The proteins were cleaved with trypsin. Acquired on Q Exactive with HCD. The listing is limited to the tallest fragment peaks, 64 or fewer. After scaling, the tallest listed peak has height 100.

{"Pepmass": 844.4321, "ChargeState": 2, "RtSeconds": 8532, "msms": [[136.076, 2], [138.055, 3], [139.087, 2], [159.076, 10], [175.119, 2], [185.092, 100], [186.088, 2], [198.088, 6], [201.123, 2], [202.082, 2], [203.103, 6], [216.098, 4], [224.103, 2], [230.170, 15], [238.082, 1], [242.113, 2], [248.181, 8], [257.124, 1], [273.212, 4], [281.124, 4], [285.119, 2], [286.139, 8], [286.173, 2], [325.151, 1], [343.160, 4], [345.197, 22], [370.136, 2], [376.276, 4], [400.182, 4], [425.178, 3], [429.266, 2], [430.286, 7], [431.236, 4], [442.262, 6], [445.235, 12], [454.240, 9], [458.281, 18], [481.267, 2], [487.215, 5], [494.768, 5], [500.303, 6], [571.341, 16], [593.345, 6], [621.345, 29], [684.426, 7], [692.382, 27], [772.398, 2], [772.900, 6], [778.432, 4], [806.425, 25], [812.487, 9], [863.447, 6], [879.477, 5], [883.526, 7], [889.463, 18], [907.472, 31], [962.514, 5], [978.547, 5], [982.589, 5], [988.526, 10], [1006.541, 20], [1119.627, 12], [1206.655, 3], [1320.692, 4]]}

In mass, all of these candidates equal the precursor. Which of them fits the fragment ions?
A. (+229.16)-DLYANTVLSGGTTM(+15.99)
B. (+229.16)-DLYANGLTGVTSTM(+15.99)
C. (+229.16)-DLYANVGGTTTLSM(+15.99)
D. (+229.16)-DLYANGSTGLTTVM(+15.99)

Choice A ((+229.16)-DLYANTVLSGGTTM(+15.99)). The matched b and y ions number 10 for A, 6 for B, 6 for C and 6 for D.

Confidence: 0.90
Assignments:
* 136.076 = Imm-Y
* 159.076 = int. GT
* 186.088 = int. AN
* 198.088 = int. NT-H2O
* 201.123 = int. TV
* 202.082 = int. SGG
* 203.103 = y2-CH4SO
* 216.098 = int. NT
* 230.170 = tag ion
* 345.197 = b1
* 430.286 = a2
* 458.281 = b2
* 593.345 = a3
* 621.345 = b3
* 692.382 = b4
* 778.432 = a5
* 806.425 = b5
* 879.477 = a6
* 889.463 = b6-H2O
* 907.472 = b6
* 978.547 = a7
* 988.526 = b7-H2O
* 1006.541 = b7
* 1119.627 = b8
* 1206.655 = b9
* 1320.692 = b11